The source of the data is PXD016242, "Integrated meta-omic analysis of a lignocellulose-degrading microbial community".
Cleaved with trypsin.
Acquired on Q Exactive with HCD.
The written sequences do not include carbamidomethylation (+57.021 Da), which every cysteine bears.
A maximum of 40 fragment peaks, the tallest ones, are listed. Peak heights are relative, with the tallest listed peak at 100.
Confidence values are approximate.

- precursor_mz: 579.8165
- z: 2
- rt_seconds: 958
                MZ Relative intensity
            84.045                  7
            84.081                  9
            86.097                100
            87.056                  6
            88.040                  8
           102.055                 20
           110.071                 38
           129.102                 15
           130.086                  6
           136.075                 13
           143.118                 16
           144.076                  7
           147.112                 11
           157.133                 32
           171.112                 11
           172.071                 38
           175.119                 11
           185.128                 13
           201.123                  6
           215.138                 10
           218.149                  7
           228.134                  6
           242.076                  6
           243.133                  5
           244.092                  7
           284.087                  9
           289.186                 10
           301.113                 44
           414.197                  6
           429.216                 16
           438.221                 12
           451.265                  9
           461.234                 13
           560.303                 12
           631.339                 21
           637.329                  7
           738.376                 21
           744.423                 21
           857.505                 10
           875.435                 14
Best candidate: GLIHTADYLR
Conf.: 0.95
Competing matches: none
Calculated monoisotopic mass: 1157.6193 Da
Explained intensity: 44%
Organism: Coprothermobacter proteolyticus
Measured neutral mass: 1157.618 Da
Order not fixed by the main ion series: G1-L2, A6-D7, Y8-L9
Ions assigned:
mz,ion
86.097,immonium L/I
88.040,immonium D
110.071,immonium H
136.075,immonium Y
143.118,a2
171.112,b2
175.119,y1
429.216,y7-H2O++
438.221,y7++
451.265,y3
637.329,y5
738.376,y6
875.435,y7
Likely co-fragmented peptide: NGEILAVGDAAK, charge 2, m/z 579.31; its peaks: y1 147.112, b2 172.071, y2 218.149, y3 289.186, b3 301.113, b4 414.197, y5 461.234, y6 560.303, y7 631.339, y8 744.423, y9 857.505